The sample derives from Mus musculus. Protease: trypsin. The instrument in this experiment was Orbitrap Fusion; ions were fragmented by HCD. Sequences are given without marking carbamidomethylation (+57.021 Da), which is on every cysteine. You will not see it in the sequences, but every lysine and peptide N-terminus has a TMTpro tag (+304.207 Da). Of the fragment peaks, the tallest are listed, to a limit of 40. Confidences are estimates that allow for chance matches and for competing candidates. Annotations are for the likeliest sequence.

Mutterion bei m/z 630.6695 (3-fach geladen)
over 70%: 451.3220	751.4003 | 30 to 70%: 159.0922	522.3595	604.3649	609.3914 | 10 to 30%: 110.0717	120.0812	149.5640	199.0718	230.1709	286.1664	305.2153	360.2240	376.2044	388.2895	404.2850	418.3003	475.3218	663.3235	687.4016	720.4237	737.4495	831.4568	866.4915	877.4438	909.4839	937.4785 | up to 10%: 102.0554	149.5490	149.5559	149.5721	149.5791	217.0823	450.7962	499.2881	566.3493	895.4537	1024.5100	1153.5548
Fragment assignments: 451.3220 is y1 +K, 522.3595 is y2 +A, 609.3914 is y3 +S, 737.4495 is y4 +Q, 866.4915 is y5 +E, 418.3003 is b1 +L, 475.3218 is b2 +G, 604.3649 is b3 +E, 751.4003 is b4 +M(+15.99), 937.4785 is b5 +W, 1024.5100 is b6 +S, 1153.5548 is b7 +E, 720.4237 is y4-NH3, 360.2240 is y4-H2O^2, 687.4016 is b4-CH4SO, 909.4839 is a5, 199.0718 is internal SE-H2O, 217.0823 is internal SE, 102.0554 is imm E, 159.0922 is imm W, 305.2153 is whole tag
Sequences that fit: {"LGEM(+15.99)WSEQSAK": 0.99}
Protein match: High mobility group protein B2 (Hmgb2, P30681); Protein positions: 129-139; Precursor neutral mass: 1888.987 Da; Residues the ladder does not order: none